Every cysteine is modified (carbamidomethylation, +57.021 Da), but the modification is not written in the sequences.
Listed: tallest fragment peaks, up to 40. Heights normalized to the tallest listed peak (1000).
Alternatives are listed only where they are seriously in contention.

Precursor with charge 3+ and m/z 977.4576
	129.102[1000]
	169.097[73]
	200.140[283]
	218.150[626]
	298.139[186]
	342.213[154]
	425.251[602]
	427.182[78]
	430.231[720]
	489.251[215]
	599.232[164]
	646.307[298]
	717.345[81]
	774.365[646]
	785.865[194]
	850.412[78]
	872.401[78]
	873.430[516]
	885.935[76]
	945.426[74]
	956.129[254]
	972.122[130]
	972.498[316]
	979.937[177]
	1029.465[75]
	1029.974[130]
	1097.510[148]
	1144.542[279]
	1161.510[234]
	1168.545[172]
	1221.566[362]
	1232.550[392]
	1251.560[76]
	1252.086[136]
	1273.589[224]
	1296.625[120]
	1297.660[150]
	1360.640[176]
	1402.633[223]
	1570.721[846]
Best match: KAAAM[Oxidation]PTEESEAKPAEEGDVVGASEPDAK
Reliability: 0.99
Modified residues: oxidation on M5
Molecular formula: C121H196N32O50S
Share of listed intensity explained: 92%
Taxon: Mycobacterium tuberculosis
Observed mass: 2929.351 Da
Order not shown by the fragments: K1-A2, P6-E9, S10-E11, P14-A15, G18-D19, S24-E25, P26-D27, A28-K29
Peak annotations:
	129.102[1000] (y1-18)
	169.097[73] (PA internal)
	200.140[283] (b2)
	218.150[626] (y2)
	298.139[186] (PAE internal)
	342.213[154] (b4)
	425.251[602] (b5-64)
	427.182[78] (PAEE internal)
	430.231[720] (y4)
	489.251[215] (b5)
	599.232[164] (PAEEGD internal)
	646.307[298] (y6)
	717.345[81] (y7)
	774.365[646] (y8)
	785.865[194] (y16^2)
	850.412[78] (unknown)
	872.401[78] (unknown)
	873.430[516] (y9)
	885.935[76] (unknown)
	945.426[74] (b9)
	956.129[254] (p-64^3)
	972.122[130] (unknown)
	972.498[316] (y10)
	979.937[177] (b19^2)
	1029.465[75] (b20^2)
	1029.974[130] (b20^2 M+1)
	1097.510[148] (b11-64)
	1144.542[279] (y12)
	1161.510[234] (b11)
	1168.545[172] (b12-64)
	1221.566[362] (y24^2)
	1232.550[392] (b12)
	1251.560[76] (unknown)
	1252.086[136] (unknown)
	1273.589[224] (y13)
	1296.625[120] (unknown)
	1297.660[150] (unknown)
	1360.640[176] (b13)
	1402.633[223] (y14)
	1570.721[846] (y16)

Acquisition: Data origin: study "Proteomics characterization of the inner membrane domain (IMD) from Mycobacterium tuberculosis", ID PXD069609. Sample source (organism): Mycobacterium tuberculosis TBR27. Experimental condition: material: inner membrane domain fraction; medium: Middlebrook 7H9 with OADC. Proteolysis: trypsin. Tandem mass spectra were obtained on Q Exactive.